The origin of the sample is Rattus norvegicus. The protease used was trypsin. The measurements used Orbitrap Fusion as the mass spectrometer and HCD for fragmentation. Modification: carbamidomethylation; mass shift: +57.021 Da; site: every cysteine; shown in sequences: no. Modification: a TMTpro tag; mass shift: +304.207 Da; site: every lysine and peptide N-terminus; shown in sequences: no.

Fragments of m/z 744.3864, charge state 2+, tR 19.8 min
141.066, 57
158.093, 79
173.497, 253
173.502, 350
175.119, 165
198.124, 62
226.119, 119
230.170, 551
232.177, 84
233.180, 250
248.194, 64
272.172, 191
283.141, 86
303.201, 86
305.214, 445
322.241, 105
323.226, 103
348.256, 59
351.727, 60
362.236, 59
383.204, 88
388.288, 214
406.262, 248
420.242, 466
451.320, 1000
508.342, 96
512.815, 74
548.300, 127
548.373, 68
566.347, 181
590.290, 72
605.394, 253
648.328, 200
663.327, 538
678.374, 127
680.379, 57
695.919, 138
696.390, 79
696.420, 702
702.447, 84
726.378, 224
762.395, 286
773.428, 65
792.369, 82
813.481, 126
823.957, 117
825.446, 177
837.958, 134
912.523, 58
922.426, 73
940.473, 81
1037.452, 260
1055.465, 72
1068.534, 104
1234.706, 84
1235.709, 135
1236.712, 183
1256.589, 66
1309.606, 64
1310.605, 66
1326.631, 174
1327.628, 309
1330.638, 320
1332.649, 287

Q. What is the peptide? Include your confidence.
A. DQDVCDK (confidence 99%)

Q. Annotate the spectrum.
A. 451.32 (y1); 566.35 (y2); 726.38 (y3); 825.45 (y4); 940.47 (y5); 1068.53 (y6); 420.24 (b1); 548.30 (b2); 663.33 (b3); 762.40 (b4); 922.43 (b5); 1037.45 (b6); 305.21 (tag ion)

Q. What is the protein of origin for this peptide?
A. Putative pre-mRNA-splicing factor ATP-dependent RNA helicase DHX32 (Dhx32, A6HX39), residues 733 to 739 (shared; other genes: 1).

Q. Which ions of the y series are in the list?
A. y1, y2, y3, y4, y5 and y6.

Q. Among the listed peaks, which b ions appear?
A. b1, b2, b3, b4, b5 and b6.